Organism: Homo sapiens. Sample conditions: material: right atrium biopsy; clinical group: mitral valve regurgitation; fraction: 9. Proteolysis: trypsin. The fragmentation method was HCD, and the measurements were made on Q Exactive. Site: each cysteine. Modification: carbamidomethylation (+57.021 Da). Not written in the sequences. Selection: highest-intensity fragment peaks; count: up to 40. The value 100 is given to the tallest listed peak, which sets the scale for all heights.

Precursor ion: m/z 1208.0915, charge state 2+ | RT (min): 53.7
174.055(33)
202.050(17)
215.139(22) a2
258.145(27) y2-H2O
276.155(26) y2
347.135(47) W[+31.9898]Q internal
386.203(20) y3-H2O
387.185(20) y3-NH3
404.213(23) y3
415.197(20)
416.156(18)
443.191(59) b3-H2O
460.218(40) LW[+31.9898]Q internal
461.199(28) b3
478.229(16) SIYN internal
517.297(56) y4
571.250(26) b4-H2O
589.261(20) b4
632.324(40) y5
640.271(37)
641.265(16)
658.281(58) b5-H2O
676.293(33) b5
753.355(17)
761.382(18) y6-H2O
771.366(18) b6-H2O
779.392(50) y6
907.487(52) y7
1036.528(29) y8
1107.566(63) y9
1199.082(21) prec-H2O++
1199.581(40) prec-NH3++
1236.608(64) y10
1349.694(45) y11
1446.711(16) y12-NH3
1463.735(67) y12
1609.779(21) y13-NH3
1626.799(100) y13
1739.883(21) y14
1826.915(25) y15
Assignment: ELW[+31.9898]QSIYNLEAEKFDLQEK
ID confidence: 0.85
Formula: C109H163N25O37; Monoisotopic mass: 2414.1642 Da; Matched intensity: 89%; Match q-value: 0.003; Taxon: Homo sapiens; Precursor neutral mass: 2414.168 Da; Residues the ladder does not order: E1-W3, E18-K19